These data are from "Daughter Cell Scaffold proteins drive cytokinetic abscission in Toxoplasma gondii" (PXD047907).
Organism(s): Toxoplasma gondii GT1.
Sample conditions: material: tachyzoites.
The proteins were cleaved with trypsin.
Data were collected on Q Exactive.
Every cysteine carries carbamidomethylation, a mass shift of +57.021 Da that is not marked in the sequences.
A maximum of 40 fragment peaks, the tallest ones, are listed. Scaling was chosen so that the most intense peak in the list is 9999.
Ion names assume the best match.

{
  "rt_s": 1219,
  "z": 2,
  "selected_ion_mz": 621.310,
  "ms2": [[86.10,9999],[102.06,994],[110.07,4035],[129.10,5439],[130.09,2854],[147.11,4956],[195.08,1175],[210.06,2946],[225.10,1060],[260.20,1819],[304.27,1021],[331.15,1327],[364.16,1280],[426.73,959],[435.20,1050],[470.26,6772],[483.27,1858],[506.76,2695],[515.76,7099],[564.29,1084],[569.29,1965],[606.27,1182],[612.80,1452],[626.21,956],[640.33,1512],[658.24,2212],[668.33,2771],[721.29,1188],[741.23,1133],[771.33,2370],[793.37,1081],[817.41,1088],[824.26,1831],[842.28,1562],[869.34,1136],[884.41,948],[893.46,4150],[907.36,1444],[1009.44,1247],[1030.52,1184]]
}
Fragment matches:
y1 147.11
y2 260.20
y7 893.46
y8 1030.52
y8++ 515.76
y9++ 564.29
b7 869.34
y1-H2O 129.10
y1-NH3 130.09
y8-H2O++ 506.76
b2-NH3 195.08
b3-H2O 331.15
p-NH3++ 612.80
int. HS 225.10
immonium L/I 86.10
immonium H 110.07
Putative peptide: NPHSCCILIK, probability 99%
Modifications: only the fixed ones; Theoretical neutral mass: 1240.6056 Da; Intensity explained: 55%; Cleavages seen: 6 of 9; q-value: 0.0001; Source protein: Putative TCP-1 chaperonin (TGGT1_318410, A0A125YLR7); Protein positions: 372-381; Protein's organism: Toxoplasma gondii; Observed mass: 1240.605 Da; Order not fixed by the main ion series: S4-I7